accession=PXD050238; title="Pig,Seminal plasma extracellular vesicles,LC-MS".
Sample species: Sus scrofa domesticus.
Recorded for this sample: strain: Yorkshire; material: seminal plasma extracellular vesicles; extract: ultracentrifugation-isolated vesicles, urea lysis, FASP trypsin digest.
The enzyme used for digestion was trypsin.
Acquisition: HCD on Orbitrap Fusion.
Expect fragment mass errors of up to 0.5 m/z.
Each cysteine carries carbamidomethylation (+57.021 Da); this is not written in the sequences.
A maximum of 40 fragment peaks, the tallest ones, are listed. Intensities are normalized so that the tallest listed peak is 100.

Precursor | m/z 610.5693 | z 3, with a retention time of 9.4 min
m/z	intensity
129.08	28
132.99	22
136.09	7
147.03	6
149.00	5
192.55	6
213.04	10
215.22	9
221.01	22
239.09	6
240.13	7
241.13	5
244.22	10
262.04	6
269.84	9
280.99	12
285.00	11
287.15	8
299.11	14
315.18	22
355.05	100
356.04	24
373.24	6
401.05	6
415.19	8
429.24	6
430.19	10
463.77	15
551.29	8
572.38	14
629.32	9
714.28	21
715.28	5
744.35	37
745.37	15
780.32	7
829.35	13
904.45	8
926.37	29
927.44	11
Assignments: 129.08 is a1 or y1-H2O; 136.09 is imm(Y); 147.03 is y1; 244.22 is y2-H2O; 262.04 is y2; 315.18 is b3; 415.19 is y6^2; 463.77 is y7^2; 551.29 is y4; 572.38 is b5; 629.32 is b6; 714.28 is y5; 715.28 is y5 M+1; 744.35 is b7; 745.37 is b7 M+1; 829.35 is y6; 904.45 is b8; 926.37 is y7; 927.44 is y7 M+1
Best hit: RGTPCGDCPDYCEDK [99%]
Modified residues: only the fixed ones
Monoisotopic mass: 1828.6815 Da
Precursor error: +2.5 ppm
Explained intensity: 47%
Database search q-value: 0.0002
Residues whose order the peaks leave open: R1-T3, P4-C5, C12-E13